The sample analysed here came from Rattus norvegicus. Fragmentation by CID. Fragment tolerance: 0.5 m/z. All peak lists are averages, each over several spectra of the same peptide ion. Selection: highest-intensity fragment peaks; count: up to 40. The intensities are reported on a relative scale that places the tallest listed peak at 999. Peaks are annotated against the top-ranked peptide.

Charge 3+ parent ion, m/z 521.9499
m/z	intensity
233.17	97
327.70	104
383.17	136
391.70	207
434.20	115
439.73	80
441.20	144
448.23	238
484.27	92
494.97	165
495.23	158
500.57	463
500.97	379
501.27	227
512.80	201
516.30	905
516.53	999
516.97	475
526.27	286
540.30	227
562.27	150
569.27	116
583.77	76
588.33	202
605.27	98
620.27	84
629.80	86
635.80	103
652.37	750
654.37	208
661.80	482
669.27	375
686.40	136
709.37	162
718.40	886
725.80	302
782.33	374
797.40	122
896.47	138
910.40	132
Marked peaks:
- y3 +FM(ox)K, 441.20
- y4 +V, 540.30
- y5 +E, 669.27
- y6 +L, 782.33
- y7 +Q, 910.40
- y9²⁺ +HQ, 588.33
- y10²⁺ +F, 661.80
- y11²⁺ +I, 718.40
- b4, 526.27
- b5 +Q, 654.37
- b5²⁺, 327.70
- b7²⁺ +QL, 448.23
- b8²⁺ +E, 512.80
- b9²⁺ +V, 562.27
- b10²⁺ +F, 635.80
- y6²⁺ or b6²⁺, 391.70
- b7-NH3²⁺ or b7-H2O²⁺, 439.73
- b11²⁺ or y11-H2O²⁺, 709.37
- precursor-H2O³⁺, 516.30
Possible identities:
1. KIFHQQLEVFM(ox)K (near certain, 99%)
PTMs: oxidation on M11; Elemental formula: C73H114N18O18S; Calculated mass: 1562.8279 Da; Explained intensity: 51%; Bond coverage: 10 of 11; From protein: Betaine--homocysteine S-methyltransferase 1 (Bhmt, O09171); Position in protein: 139-150; Order not fixed by the main ion series: M11-K12